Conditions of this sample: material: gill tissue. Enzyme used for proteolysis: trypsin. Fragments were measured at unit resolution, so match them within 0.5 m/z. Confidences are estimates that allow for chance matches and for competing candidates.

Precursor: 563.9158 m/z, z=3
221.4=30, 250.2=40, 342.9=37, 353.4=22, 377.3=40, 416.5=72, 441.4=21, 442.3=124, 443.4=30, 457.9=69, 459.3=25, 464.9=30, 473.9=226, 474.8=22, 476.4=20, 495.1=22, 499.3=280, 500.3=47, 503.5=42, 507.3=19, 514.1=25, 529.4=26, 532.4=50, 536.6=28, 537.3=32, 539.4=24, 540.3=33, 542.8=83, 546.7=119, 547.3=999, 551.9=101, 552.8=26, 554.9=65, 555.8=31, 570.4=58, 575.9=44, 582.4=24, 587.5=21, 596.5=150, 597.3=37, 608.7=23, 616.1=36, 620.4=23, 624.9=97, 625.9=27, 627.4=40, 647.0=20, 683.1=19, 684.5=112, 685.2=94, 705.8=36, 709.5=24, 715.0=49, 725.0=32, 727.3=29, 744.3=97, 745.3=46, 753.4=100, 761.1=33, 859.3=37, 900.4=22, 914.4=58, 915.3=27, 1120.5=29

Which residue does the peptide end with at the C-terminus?
Arginine, R.

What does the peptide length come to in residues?
Residues: 16.

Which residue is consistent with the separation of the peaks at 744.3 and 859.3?
They sit 115.0 apart, and that matches aspartate (D) (residue mass 115.0).

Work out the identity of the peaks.
y(4): 442.3
y(5): 499.3
y(5) 2+: 250.2
y(6): 570.4
y(7): 627.4
y(8): 684.5
y(8) 2+: 342.9
y(10) 2+: 473.9
y(11) 2+: 547.3
y(12) 2+: 575.9
y(14) 2+: 715.0
b(3): 377.3
b(4): 540.3
b(6): 744.3
b(7): 859.3
b(10): 1120.5
b(11) 2+: 596.5
b(12) 2+: 624.9
b(6)-NH3: 727.3
b(10)-H2O 2+: 551.9
y(4) 13C: 443.4
y(5) 13C: 500.3
b(6) 13C: 745.3

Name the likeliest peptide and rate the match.
* FNDYGFDM(ox)GGAGPAVR (confidence 0.99)